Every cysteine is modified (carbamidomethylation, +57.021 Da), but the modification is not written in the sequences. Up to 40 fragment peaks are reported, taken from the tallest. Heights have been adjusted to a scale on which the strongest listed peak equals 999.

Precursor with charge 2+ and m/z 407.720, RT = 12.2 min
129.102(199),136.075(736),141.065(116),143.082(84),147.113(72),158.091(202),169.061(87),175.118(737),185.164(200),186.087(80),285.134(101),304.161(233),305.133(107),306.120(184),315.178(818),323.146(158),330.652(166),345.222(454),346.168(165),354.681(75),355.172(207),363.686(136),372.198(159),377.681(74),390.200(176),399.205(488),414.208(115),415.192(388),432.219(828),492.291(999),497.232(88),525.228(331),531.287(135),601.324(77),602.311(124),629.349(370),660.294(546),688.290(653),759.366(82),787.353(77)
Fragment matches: 175.118 = y1+ +R | 345.222 = y3+ +AV | 492.291 = y4+ +F | 629.349 = y5+ +H | 315.178 = y5++ | 372.198 = y6++ +N | 186.087 = b2+ +AN | 323.146 = b3+ +H | 363.686 = y6-NH3++ | 169.061 = b2-NH3+ | 305.133 = b3-H2O+ | 306.120 = b3-NH3+ | 158.091 = a2+ | 399.205 = precursor-NH3++ | 285.134 = int(HF)
Rank 1: ANHFAVR [very strong]
PTMs: none
Calculated mass: 813.4246 Da
Intensity explained: 46%
Bond coverage: 5 of 6
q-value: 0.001
Observed mass: 813.425 Da
Residues the ladder does not order: A5-V6

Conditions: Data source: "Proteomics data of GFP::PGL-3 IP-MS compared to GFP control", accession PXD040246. organism=Caenorhabditis elegans. Sample details: material: embryos; treatment: heat stress (26 °C); extract: GFP-Trap immunoprecipitation. The protease used was trypsin. Fragment spectra were generated by HCD and measured on Orbitrap Exploris 480.